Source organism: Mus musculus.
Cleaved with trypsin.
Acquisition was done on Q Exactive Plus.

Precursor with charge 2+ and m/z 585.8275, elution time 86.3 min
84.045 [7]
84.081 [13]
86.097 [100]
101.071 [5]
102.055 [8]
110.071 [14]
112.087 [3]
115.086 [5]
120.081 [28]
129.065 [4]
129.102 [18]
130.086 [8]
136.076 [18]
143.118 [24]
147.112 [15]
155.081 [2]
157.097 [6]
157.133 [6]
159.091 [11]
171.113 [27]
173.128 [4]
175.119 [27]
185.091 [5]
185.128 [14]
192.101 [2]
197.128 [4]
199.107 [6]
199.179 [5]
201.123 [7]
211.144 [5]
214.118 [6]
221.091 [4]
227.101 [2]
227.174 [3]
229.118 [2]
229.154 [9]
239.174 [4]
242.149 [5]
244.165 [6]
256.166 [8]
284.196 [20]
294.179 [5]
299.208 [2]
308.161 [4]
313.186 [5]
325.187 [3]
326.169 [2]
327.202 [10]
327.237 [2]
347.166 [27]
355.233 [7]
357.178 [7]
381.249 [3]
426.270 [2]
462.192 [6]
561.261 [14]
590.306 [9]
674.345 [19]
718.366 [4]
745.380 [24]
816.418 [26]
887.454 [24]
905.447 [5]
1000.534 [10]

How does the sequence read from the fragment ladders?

From precursor m/z 585.8275 and charge 2+, the neutral mass comes to 1169.640 Da.

The y series is read from the C-terminus and starts from water plus a proton (19.018):
y1 175.119: +156.101 = R
y3 347.166: +172.047 = possibly D + G (order not shown)
y4 462.192: +115.026 = D
y5 561.261: +99.069 = V
y6 674.345: +113.084 = L/I
y7 745.380: +71.035 = A
y8 816.418: +71.038 = A
y9 887.454: +71.036 = A
y10 1000.534: +113.080 = L/I
Step from the final y ion to the whole peptide (MH+): 170.11 = possibly A + V, or G + L/I (order not shown)

The b ions, taken from the N-terminus, build up from a proton (1.007):
b2 171.113: +170.106 = possibly A + V, or G + L/I (order not shown)
b3 284.196: +113.083 = L/I
b4 355.233: +71.037 = A
b5 426.270: +71.037 = A

These steps get as far as {170.106}LAAALVD{172.047}R, leaving the gaps open. Read L as L or I.

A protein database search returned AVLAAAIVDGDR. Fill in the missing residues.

AV weighs 170.106, for the gap of 170.106.
GD weighs 172.048, for the gap of 172.047.
Peptide mass: 1169.640 Da (calculated).

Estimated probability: 0.99
What each peak is:
Imm-L/I	86.097
y3	347.166
y1	175.119
b2	171.113
y8	816.418
y9	887.454
a2	143.118
y7	745.380
b3	284.196
y6	674.345
y5	561.261
int. LA	185.128
int. LAAA	327.202
y10	1000.534
int. LAA	256.166
b4	355.233
int. LA-CO	157.133
y4	462.192
int. AAA	214.118
Imm-R-NH3	112.087
b5	426.270
a4	327.237